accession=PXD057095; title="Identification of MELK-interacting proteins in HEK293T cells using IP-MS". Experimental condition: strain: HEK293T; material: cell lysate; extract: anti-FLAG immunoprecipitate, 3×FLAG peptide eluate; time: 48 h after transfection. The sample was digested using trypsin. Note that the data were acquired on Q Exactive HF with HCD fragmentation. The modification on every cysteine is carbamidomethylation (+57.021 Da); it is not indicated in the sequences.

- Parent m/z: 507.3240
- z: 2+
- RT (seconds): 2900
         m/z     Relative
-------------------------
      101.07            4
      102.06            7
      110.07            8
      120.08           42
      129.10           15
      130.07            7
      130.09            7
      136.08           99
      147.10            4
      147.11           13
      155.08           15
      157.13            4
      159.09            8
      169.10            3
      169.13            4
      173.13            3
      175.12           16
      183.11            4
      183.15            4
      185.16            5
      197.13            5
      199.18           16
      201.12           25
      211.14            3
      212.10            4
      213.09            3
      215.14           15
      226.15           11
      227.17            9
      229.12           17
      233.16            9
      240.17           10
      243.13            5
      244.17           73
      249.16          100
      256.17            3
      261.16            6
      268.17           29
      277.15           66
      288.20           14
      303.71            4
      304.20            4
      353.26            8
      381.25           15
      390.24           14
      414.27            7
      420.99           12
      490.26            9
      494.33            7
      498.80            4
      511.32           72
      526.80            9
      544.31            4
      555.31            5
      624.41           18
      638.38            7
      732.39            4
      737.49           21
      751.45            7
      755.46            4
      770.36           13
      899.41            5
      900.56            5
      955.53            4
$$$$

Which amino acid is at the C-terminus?
Lysine, i.e. K.

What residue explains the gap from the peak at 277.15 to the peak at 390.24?
The observed gap, 113.09, agrees with the residue mass of leucine or isoleucine (L/I), 113.08.

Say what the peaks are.
147.11 (y(1) +K), 244.17 (y(2) +P), 414.27 (y(4) +GI), 511.32 (y(5) +P), 256.17 (y(5)^2), 624.41 (y(6) +I), 737.49 (y(7) +I), 900.56 (y(8) +Y), 277.15 (b(2) +LY), 390.24 (b(3) +I), 129.10 (y(1)-H2O), 130.09 (y(1)-NH3), 226.15 (y(2)-H2O), 249.16 (a(2)), 155.08 (int. PG), 183.15 (int. IP-CO), 199.18 (int. II-CO), 211.14 (int. IP), 227.17 (int. II), 268.17 (int. IPG), 381.25 (int. IIPG), 136.08 (imm Y)

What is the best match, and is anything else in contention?
LYIIPGIPK - 99%

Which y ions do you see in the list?
y1, y2, y4, y5, y6, y7 and y8.

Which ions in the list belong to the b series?
b2 and b3.